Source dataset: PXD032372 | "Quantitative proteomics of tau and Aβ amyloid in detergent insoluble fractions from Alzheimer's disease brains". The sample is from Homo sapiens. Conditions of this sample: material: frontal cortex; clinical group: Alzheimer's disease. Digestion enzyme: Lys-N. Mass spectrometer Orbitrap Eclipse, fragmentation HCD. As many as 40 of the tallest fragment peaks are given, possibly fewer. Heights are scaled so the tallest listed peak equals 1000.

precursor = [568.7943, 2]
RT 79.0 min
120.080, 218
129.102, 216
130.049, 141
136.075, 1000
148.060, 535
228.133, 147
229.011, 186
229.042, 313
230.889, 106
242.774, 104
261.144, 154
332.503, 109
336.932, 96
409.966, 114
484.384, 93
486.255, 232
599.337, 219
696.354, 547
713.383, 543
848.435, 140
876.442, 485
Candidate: KEDILNYLE
Match confidence: 0.99
PTMs: none; Formula: C51H81N11O18; Error: -1.8 ppm; Bonds covered: 5 of 8; Source protein: Lipoamide acyltransferase component of branched-chain alpha-keto acid dehydrogenase complex, mitochondrial (DBT, P11182); Residues: 202-210; Neutral mass: 1135.574 Da
Assignments: 136.075 imm Y, 696.354 b(6)-NH3+, 713.383 b(6)+, 148.060 y(1)+, 876.442 b(7)+, 486.255 b(4)+, 599.337 b(5)+, 261.144 y(2)+, 228.133 LN internal, 130.049 y(1)-H2O+